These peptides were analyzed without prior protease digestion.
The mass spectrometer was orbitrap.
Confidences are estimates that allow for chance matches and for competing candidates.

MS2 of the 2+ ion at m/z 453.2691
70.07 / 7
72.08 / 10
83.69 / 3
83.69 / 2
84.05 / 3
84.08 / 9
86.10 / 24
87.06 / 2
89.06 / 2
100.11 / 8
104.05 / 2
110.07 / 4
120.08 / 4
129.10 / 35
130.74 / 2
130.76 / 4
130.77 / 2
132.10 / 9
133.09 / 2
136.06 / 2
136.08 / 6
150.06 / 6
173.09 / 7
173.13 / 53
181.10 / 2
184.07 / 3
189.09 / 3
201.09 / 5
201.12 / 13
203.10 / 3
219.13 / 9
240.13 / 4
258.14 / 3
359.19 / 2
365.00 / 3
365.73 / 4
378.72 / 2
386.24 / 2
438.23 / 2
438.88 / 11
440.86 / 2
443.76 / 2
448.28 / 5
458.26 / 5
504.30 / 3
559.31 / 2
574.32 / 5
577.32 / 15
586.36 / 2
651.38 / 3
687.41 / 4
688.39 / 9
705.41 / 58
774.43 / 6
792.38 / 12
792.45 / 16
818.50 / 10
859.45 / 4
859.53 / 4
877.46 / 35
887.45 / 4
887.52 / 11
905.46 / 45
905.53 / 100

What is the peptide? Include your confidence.
- SLKEKTSL (prob. 0.99)

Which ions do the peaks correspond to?
84.05 → E-H2O immonium
84.08 → K-NH3 immonium
86.10 → L/I immonium
132.10 → y1
173.13 → a2
201.12 → b2
219.13 → y2
359.19 → internal EKT
378.72 → b7-H2O^2+
386.24 → internal KEK
448.28 → y4
458.26 → b4
559.31 → y5-H2O
577.32 → y5
586.36 → b5
687.41 → b6
688.39 → y6-NH3
705.41 → y6
774.43 → b7
818.50 → y7
905.53 → p

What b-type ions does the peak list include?
b2, b4, b5, b6 and b7.